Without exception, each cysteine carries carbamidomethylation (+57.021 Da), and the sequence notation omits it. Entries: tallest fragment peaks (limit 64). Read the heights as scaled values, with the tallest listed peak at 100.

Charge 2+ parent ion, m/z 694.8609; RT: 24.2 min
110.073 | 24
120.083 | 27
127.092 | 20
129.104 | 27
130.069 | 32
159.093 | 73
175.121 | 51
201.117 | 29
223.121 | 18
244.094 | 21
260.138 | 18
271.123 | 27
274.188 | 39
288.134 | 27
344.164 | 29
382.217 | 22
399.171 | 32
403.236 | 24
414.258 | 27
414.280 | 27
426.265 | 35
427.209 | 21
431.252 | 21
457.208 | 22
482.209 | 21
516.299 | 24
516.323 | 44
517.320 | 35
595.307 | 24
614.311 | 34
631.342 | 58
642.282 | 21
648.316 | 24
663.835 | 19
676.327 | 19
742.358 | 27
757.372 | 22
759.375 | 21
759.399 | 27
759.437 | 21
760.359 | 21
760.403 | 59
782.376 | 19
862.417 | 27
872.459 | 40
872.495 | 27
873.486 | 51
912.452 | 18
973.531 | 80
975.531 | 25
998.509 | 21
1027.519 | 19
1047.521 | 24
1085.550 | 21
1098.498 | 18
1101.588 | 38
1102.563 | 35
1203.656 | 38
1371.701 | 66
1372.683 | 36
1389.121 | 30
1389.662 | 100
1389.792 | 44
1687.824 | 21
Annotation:
175.121: y_1+ +R
274.188: y_2+ +V
403.236: y_3+ +E
516.323: y_4+ +L
631.342: y_5+ +D
759.399: y_6+ +Q
872.495: y_7+ +L
973.531: y_8+ +T
1101.588: y_9+ +Q
288.134: b_2+ +WT
614.311: y_5-NH3+
742.358: y_6-NH3+
399.171: b_3-NH3+
1098.498: b_9-NH3+
260.138: a_2+
159.093: imm(W)
Proposed sequence: WTQTLQDLEVR (99%)
Precursor mass error: -1.7 ppm
Matched intensity: 31%
Bond coverage: 9 of 10
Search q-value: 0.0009
Neutral mass: 1387.707 Da
Order not fixed by the main ion series: W1-T2

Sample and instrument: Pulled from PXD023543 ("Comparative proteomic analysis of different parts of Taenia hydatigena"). Sampled organism(s): Taenia hydatigena. The study compares the proteomes of two parts of the larval cyst (Cysticercus tenuicollis) of the canine tapeworm Taenia hydatigena: the scolex (CS) and the cyst without the scolex (CWS). The cysts were collected from the mesentery of slaughtered sheep and profiled by label-free LC-MS/MS, with selected proteins validated by Western blotting. Cyst parts ground in liquid nitrogen with protease inhibitors, centrifuged, filtered; SDS-PAGE, gel bands in-gel digested; nanoLC-MS/MS on LTQ Orbitrap Velos, DDA top 8, HCD; Mascot search against Taenia solium database, iBAQ label-free quantification. The protease here was trypsin.